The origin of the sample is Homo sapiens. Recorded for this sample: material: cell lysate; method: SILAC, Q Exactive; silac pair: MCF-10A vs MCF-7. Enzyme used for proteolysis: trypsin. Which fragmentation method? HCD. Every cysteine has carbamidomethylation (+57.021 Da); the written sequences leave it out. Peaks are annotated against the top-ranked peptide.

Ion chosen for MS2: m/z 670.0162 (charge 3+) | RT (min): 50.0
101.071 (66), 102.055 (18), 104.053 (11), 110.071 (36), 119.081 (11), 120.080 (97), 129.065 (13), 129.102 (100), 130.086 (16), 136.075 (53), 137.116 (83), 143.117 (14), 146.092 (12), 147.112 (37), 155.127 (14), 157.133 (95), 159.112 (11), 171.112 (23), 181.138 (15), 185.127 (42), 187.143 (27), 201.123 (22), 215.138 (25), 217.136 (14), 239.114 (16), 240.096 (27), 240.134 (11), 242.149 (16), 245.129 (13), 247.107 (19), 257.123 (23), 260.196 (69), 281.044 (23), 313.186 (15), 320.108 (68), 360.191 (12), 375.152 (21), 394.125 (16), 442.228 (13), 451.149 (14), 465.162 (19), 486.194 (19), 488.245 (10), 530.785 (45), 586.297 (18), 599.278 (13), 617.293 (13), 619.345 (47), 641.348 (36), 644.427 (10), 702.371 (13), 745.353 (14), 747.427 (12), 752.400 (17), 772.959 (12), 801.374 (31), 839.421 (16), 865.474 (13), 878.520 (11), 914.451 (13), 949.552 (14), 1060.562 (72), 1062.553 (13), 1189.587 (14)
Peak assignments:
y(1) 147.112
y(2) 260.196
y(5) 619.345
y(9) 1060.562
y(9)++ 530.785
y(12)++ 702.371
b(2) 185.127
b(3) 313.186
y(1)-H2O 129.102
y(1)-NH3 130.086
y(14)-NH3++ 839.421
b(5)-H2O 586.297
a(2) 157.133
internal-PSEK 442.228
internal-KPFD 488.245
imm Q 101.071
imm E 102.055
imm F 120.080
imm Y 136.075
Interpretation: ALQQYTLEPSEKPFDLK picked at isotope +1
How sure: 0.80
Lower-ranked matches: ALQQ[Deamidated]YTLEPSEKPFDLK [0.10]
Precursor neutral mass: 2007.027 Da (M+1 peak)